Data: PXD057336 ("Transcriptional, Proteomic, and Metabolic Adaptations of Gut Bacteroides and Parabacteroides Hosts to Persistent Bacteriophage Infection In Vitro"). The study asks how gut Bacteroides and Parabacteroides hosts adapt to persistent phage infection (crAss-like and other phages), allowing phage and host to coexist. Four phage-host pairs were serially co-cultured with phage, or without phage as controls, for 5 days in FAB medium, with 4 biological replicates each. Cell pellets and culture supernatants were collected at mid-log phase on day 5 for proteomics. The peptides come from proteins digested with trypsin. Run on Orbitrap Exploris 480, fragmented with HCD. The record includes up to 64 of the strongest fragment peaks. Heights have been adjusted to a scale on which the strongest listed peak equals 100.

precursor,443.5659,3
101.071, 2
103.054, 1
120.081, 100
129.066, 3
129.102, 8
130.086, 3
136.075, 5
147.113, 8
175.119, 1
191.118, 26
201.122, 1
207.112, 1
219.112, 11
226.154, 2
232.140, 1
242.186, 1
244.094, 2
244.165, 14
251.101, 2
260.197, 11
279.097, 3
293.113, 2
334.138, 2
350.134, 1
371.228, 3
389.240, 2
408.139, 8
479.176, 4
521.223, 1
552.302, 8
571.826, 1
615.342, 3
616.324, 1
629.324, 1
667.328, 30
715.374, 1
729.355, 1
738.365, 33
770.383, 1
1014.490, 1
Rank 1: AGDIEKVWADPK (90%)
Modified residues: none
Molecular formula: C60H93N15O19
Monoisotopic mass: 1327.6772 Da
Error: -1.0 ppm
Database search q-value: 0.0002
Observed mass: 1327.676 Da
Order taken from the database: I4-K6, V7-D10
Annotation:
| m/z | ion |
|---|---|
| 101.071 | a2 |
| 129.066 | b2 |
| 129.102 | y1-H2O |
| 130.086 | y1-NH3 |
| 147.113 | y1 |
| 226.154 | y2-H2O |
| 244.094 | b3 |
| 244.165 | y2 |
| 629.324 | y11²⁺ |
| 715.374 | y6 |
Likely co-fragmented peptide: FADYELK [z=2] - b2 219.112, y2 260.197, b3 334.138, y3 389.240, y4 552.302, y5 667.328, y6 738.365